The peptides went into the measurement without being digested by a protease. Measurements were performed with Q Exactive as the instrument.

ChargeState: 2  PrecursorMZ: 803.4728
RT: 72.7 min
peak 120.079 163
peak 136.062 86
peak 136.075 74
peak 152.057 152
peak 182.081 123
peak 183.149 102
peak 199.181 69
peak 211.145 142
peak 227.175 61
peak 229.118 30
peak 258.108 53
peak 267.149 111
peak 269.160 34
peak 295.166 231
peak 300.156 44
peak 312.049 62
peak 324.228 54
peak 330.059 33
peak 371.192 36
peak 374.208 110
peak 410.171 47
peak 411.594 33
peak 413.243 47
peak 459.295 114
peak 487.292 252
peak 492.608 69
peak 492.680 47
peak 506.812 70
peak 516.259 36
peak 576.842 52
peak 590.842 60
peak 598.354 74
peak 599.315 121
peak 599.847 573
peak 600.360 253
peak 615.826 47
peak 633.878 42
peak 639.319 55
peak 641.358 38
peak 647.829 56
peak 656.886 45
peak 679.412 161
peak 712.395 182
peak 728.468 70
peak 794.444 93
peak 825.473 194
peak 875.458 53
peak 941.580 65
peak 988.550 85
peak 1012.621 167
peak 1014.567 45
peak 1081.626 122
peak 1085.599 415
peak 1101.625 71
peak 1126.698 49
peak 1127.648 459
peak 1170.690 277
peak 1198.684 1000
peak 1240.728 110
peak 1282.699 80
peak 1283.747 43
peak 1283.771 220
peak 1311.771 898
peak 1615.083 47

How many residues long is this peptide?
The peptide has 15 residues.

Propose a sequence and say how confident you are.
IPLYLKGGVADALLY (0.99)

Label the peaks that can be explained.
136.075 = Y immonium; 182.081 = y1; 183.149 = a2; 199.181 = LL-CO internal; 211.145 = b2; 227.175 = LL internal; 258.108 = ADA internal; 295.166 = y2; 300.156 = DAL internal; 324.228 = b3; 371.192 = ADAL internal; 374.208 = PLY internal; 413.243 = b8-NH3²⁺; 459.295 = a4; 487.292 = b4; 506.812 = b10²⁺; 590.842 = b12-H2O²⁺; 599.847 = b12²⁺; 728.468 = b6; 941.580 = b9; 988.550 = y10-H2O; 1012.621 = b10; 1101.625 = y11-H2O; 1127.648 = b11; 1170.690 = a12; 1198.684 = b12; 1282.699 = y12; 1283.771 = a13; 1311.771 = b13

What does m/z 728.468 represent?
The peak at m/z 728.468 is b6: the first 6 residues (IPLYLK), charge 1+.

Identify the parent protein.
Cytochrome c oxidase subunit 7A2, mitochondrial (COX7A2, P14406), residues 41 to 55.

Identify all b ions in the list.
b2, b3, b4, b6, b9, b10, b11, b12 and b13.

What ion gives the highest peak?
The peak at m/z 1198.684 is b12: the first 12 residues (IPLYLKGGVADA), charge 1+.